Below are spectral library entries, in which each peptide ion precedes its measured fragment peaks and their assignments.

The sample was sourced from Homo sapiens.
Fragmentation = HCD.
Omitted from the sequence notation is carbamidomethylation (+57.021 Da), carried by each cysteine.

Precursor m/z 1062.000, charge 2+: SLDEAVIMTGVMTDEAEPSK
```text
120.081/29
129.102/19 y1-H2O
130.085/18 y1-NH3
136.075/18
147.113/20 y1
168.066/27
173.127/16 a2
204.086/18
214.121/19
245.077/35 int(DE)
258.144/18 int(TGV)
316.113/83 int(DEA)
316.150/52 b3
331.196/99 y3
343.160/19
386.147/16
399.086/19
445.186/18 b4
460.238/21 y4
498.216/65 b5-H2O
515.301/17
516.231/83 b5
531.274/23 y5
536.233/18
597.286/19 b6-H2O
615.294/90 b6
762.372/16
876.387/23 y8
947.986/26
1007.436/30 y9
1022.802/19
1088.501/22 y10-H2O
1105.868/85
1106.198/100
1106.523/58 y10
1163.509/79 y11
1264.557/84 y12
1395.599/94 y13
1508.677/89 y14
1613.196/20
```
ID confidence: very high